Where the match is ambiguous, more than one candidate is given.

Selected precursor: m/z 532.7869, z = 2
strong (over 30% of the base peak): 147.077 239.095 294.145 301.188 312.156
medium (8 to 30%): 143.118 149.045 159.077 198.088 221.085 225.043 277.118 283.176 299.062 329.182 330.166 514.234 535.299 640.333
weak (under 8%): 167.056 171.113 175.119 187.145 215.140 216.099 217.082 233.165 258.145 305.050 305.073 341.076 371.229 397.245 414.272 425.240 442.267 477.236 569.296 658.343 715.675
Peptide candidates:
1. ASGIIDTLFQ, 99%
Calculated monoisotopic mass: 1063.5550 Da | Cleavages seen: 7 of 9 | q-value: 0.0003 | Protein: Clusterin (Clu, Q06890) | Organism: Mus musculus | Observed mass: 1063.559 Da | Order taken from the database: A1-S2, D6-T7
What each peak is: internal-GI-CO (143.12); y1+ (147.08); b2+ (159.08); internal-GI (171.11); internal-TL-CO (187.15); b3-H2O+ (198.09); internal-TL (215.14); b3+ (216.10); internal-DT (217.08); internal-SGI (258.15); y2-NH3+ (277.12); y2+ (294.15); a4+ (301.19); internal-IDT-H2O (312.16); b4+ (329.18); internal-IDT (330.17); internal-SGII (371.23); a5+ (414.27); b5+ (442.27); internal-DTLF (477.24); b7-H2O+ (640.33); b7+ (658.34)

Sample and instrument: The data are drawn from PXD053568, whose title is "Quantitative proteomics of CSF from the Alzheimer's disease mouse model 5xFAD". Species sampled: Mus musculus. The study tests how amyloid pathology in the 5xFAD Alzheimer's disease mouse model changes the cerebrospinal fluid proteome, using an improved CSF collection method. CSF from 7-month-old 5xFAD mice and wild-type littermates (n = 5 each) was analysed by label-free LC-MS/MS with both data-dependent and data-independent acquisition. Recorded for this sample: material: cerebrospinal fluid. Digestion: trypsin. MS instrument: Q Exactive HF | fragmentation: HCD.